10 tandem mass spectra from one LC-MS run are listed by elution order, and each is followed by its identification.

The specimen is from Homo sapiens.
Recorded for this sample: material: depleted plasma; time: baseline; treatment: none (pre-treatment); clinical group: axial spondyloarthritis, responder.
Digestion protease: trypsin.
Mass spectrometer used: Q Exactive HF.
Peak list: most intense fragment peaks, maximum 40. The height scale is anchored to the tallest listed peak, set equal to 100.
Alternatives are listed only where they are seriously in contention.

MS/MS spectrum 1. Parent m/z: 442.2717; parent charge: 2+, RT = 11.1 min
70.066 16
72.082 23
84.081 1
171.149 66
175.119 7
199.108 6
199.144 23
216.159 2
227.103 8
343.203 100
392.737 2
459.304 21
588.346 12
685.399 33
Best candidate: VVPEGVKR
Certainty: 0.99
Precursor error: +0.2 ppm
Taxon: Homo sapiens
Neutral mass: 882.529 Da
Peaks accounted for:
  175.119 y1
  459.304 y4
  588.346 y5
  685.399 y6
  343.203 y6²⁺
  392.737 y7²⁺
  199.144 b2
  171.149 a2
  199.108 internal PE-CO
  227.103 internal PE
  70.066 P immonium
  72.082 V immonium
  84.081 K-NH3 immonium

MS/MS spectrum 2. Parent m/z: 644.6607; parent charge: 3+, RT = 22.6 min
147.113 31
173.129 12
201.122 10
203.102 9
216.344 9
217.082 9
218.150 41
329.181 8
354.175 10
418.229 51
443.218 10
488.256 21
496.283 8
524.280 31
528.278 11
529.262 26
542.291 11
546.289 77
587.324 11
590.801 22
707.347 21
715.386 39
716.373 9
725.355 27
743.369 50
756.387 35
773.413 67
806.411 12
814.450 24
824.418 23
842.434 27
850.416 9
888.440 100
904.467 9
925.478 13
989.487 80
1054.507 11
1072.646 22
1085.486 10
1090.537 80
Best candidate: EGKQVGSGVTTDQVQAEAK
Certainty: 0.99
Precursor error: +0.3 ppm
Neutral mass: 1930.960 Da
Peaks accounted for:
  147.113 y1
  218.150 y2
  418.229 y4
  546.289 y5
  773.413 y7
  888.440 y8
  989.487 y9
  1090.537 y10
  542.291 b5
  743.369 b8
  842.434 b9
  201.122 y2-NH3
  329.181 y3-H2O
  528.278 y5-H2O
  529.262 y5-NH3
  756.387 y7-NH3
  524.280 b5-H2O
  725.355 b8-H2O
  824.418 b9-H2O
  925.478 b10-H2O
  203.102 internal TT
  217.082 internal TD

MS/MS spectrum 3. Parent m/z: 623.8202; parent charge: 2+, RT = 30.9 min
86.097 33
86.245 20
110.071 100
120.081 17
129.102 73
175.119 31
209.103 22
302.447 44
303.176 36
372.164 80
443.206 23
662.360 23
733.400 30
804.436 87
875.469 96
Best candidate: SFHAAAYVPAGR
Certainty: 0.99
Precursor error: +0.3 ppm
Taxon: Homo sapiens
Neutral mass: 1245.626 Da
Peaks accounted for:
  175.119 y1
  303.176 y3
  662.360 y6
  733.400 y7
  804.436 y8
  875.469 y9
  372.164 b3
  443.206 b4
  209.103 internal HA
  110.071 H immonium
  120.081 F immonium

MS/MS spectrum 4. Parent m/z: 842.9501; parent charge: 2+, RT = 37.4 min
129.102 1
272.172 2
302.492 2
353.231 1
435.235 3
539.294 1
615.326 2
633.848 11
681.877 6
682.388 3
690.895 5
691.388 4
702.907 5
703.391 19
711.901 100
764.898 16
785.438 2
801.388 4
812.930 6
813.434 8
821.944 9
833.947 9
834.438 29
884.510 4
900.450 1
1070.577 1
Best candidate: FDPVRGEVPPRYPR
Certainty: 0.90
Precursor error: +0.7 ppm
Taxon: Homo sapiens
Neutral mass: 1683.886 Da
Peaks accounted for:
  272.172 y2
  435.235 y3
  785.438 y6
  884.510 y7
  1070.577 y9
  711.901 y12²⁺
  615.326 b5
  801.388 b7
  900.450 b8
  703.391 y12-NH3²⁺
  833.947 p-H2O²⁺
  834.438 p-NH3²⁺
  353.231 internal PVR
  539.294 internal PVRGE

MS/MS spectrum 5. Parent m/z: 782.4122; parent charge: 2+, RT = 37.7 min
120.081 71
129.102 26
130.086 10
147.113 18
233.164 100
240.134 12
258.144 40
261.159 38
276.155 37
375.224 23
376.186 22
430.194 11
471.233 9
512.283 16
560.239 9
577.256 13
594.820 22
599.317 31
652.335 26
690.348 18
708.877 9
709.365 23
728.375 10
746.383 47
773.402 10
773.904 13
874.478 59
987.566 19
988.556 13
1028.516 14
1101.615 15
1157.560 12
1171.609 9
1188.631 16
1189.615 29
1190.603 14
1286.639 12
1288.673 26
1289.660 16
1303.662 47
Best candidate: FLDSNIKFSHVEK
Certainty: 0.99
Precursor error: +0.4 ppm
Taxon: Homo sapiens
Neutral mass: 1562.810 Da
Peaks accounted for:
  147.113 y1
  276.155 y2
  375.224 y3
  512.283 y4
  599.317 y5
  746.383 y6
  874.478 y7
  987.566 y8
  1101.615 y9
  1188.631 y10
  594.820 y10²⁺
  1303.662 y11
  652.335 y11²⁺
  708.877 y12²⁺
  261.159 b2
  376.186 b3
  577.256 b5
  690.348 b6
  1189.615 b10
  1288.673 b11
  709.365 b12²⁺
  129.102 y1-H2O
  130.086 y1-NH3
  258.144 y2-H2O
  728.375 y6-H2O
  1286.639 y11-NH3
  560.239 b5-NH3
  233.164 a2
  773.402 p-H2O²⁺
  773.904 p-NH3²⁺
  430.194 internal LDSN
  471.233 internal FSHV
  120.081 F immonium

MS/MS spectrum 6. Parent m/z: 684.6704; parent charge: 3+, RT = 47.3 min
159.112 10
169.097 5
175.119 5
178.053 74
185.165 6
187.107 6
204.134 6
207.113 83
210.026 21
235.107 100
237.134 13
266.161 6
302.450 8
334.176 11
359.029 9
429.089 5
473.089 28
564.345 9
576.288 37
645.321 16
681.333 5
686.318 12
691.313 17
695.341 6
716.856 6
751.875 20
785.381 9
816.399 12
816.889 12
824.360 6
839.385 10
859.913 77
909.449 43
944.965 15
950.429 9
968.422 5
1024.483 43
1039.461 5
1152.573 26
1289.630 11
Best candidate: YAVSEAAAHKYGIDWASGR
Certainty: 0.99
Precursor error: +1.6 ppm
Taxon: Homo sapiens
Neutral mass: 2050.989 Da
Peaks accounted for:
  175.119 y1
  576.288 y5
  691.313 y6
  1024.483 y9
  1152.573 y10
  1289.630 y11
  645.321 y11²⁺
  751.875 y14²⁺
  816.399 y15²⁺
  859.913 y16²⁺
  909.449 y17²⁺
  944.965 y18²⁺
  235.107 b2
  334.176 b3
  207.113 a2
  159.112 internal VS-CO
  169.097 internal VS-H2O
  187.107 internal VS
  266.161 internal HK

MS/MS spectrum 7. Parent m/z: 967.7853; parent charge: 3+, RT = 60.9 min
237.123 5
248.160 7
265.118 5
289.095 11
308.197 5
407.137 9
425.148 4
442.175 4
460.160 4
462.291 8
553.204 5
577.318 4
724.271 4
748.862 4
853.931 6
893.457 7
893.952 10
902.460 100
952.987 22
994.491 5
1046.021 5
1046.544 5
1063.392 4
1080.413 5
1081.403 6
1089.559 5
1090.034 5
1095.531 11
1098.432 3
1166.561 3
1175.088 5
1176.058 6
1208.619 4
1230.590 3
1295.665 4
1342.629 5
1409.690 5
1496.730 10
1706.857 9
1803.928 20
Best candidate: YTC(cam)QGNSWTPPISNSLTC(cam)EKDTLTK
Certainty: 0.99
Precursor error: +0.7 ppm
Taxon: Homo sapiens
Neutral mass: 2900.334 Da
Peaks accounted for:
  248.160 y2
  462.291 y4
  577.318 y5
  994.491 y8
  1095.531 y9
  1208.619 y10
  1295.665 y11
  1409.690 y12
  1496.730 y13
  748.862 y13²⁺
  1706.857 y15
  853.931 y15²⁺
  1803.928 y16
  902.460 y16²⁺
  952.987 y17²⁺
  1046.021 y18²⁺
  1175.088 y21²⁺
  265.118 b2
  425.148 b3
  553.204 b4
  724.271 b6
  1098.432 b9
  893.457 y16-H2O²⁺
  893.952 y16-NH3²⁺
  1166.561 y21-NH3²⁺
  1230.590 y22-NH3²⁺
  407.137 b3-H2O
  1080.413 b9-H2O
  1081.403 b9-NH3
  237.123 a2
  289.095 internal C(cam)Q
  308.197 internal PPI
  460.160 internal C(cam)QGN

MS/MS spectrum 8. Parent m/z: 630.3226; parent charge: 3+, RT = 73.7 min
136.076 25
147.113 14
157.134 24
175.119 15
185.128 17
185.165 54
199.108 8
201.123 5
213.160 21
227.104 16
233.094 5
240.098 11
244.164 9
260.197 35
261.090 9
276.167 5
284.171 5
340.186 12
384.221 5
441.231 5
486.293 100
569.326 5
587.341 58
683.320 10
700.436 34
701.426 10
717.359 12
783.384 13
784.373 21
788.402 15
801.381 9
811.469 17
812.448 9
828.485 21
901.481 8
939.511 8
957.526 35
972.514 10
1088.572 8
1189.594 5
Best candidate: VIGNMGQTMEQLTPELK
Certainty: 0.99
Precursor error: +1.3 ppm
Taxon: Homo sapiens
Neutral mass: 1887.946 Da
Peaks accounted for:
  147.113 y1
  260.197 y2
  486.293 y4
  587.341 y5
  828.485 y7
  957.526 y8
  1088.572 y9
  213.160 b2
  384.221 b4
  569.326 y5-H2O
  939.511 y8-H2O
  683.320 b7-NH3
  783.384 b8-H2O
  784.373 b8-NH3
  185.165 a2
  199.108 internal TP
  227.104 internal PE
  233.094 internal TM
  261.090 internal ME
  340.186 internal PEL
  441.231 internal LTPE

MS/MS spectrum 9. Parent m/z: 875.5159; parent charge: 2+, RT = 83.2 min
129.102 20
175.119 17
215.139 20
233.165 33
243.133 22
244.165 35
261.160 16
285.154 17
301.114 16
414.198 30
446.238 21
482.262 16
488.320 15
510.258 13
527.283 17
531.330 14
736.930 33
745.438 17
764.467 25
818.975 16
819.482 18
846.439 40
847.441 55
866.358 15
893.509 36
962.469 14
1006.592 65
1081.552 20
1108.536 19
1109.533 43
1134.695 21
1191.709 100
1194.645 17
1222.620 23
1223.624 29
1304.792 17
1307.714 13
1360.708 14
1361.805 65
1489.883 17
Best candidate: LFQGLGKLEYLLLSR
Certainty: 0.99
Precursor error: -0.9 ppm
Taxon: Homo sapiens
Neutral mass: 1749.017 Da
Peaks accounted for:
  175.119 y1
  488.320 y4
  764.467 y6
  893.509 y7
  1006.592 y8
  1134.695 y9
  1191.709 y10
  1304.792 y11
  1361.805 y12
  1489.883 y13
  745.438 y13²⁺
  818.975 y14²⁺
  261.160 b2
  446.238 b4
  736.930 y13-NH3²⁺
  233.165 a2
  215.139 internal LE-CO
  243.133 internal LE
  819.482 y14²⁺+i

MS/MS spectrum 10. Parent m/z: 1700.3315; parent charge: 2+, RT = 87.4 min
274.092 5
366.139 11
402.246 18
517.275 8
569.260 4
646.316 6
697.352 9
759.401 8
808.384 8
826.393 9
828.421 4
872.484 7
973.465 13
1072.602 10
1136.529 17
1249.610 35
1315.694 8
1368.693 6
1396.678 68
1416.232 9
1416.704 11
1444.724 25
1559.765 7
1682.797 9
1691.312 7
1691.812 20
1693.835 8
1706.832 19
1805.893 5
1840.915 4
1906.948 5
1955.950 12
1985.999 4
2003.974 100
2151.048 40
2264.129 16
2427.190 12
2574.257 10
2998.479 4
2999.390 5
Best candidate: (pyro)-QKDVDKEFYLFPTVFDENESLLLEDNIR
Certainty: 0.99
Precursor error: -2.2 ppm
Taxon: Homo sapiens
Neutral mass: 3398.648 Da
Peaks accounted for:
  402.246 y3
  517.275 y4
  646.316 y5
  759.401 y6
  872.484 y7
  1072.602 y9
  1315.694 y11
  1444.724 y12
  1559.765 y13
  1706.832 y14
  1805.893 y15
  1906.948 y16
  2003.974 y17
  2151.048 y18
  2264.129 y19
  2427.190 y20
  2574.257 y21
  1416.232 y23²⁺
  569.260 b5
  697.352 b6
  826.393 b7
  973.465 b8
  1136.529 b9
  1249.610 b10
  1396.678 b11
  1693.835 b14
  1840.915 b15
  1955.950 b16
  2998.479 b25
  1985.999 y17-H2O
  808.384 b7-H2O
  1368.693 b23-H2O²⁺
  1691.312 p-H2O²⁺
  1691.812 p-NH3²⁺